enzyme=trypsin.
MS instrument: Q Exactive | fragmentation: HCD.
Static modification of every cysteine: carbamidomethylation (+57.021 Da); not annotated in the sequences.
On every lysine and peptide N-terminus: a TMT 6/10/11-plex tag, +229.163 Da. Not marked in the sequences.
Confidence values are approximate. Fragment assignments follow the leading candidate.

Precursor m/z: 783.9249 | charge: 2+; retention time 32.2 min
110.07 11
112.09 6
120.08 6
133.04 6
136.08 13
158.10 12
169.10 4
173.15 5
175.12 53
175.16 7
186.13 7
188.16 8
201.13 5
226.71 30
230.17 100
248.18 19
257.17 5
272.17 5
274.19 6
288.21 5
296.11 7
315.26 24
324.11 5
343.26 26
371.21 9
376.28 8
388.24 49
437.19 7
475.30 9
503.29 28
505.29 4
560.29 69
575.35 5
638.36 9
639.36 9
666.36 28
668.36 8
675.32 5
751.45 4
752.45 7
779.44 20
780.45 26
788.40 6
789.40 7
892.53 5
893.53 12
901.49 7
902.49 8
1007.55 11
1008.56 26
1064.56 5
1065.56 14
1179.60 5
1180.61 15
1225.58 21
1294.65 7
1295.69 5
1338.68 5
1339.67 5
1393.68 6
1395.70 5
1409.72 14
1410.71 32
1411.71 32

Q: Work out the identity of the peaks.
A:
- y1, 175.12
- y2, 274.19
- y3, 388.24
- y5, 560.29
- y6, 675.32
- y7, 788.40
- y8, 901.49
- b1, 343.26
- b2, 503.29
- b3, 666.36
- b4, 779.44
- b5, 892.53
- b6, 1007.55
- y1-NH3, 158.10
- y2-NH3, 257.17
- y3-NH3, 371.21
- a1, 315.26
- a2, 475.30
- a3, 638.36
- a4, 751.45
- int CY-CO, 296.11
- int CY, 324.11
- int CYI, 437.19
- immonium R-NH3, 112.09
- immonium C(cam), 133.04
- immonium Y, 136.08
- intact tag, 230.17

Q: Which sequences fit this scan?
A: LCYILDGDNVR
Match probability: 99%
Also possible: none found

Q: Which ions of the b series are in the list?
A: b1, b2, b3, b4, b5 and b6.

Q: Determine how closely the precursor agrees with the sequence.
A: The theoretical value, m/z 783.9110, yields a relative error of +17.7 ppm.

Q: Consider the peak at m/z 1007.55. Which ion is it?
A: m/z 1007.55 is assigned as b6, that is, the first 6 residues (LCYILD), charge 1+.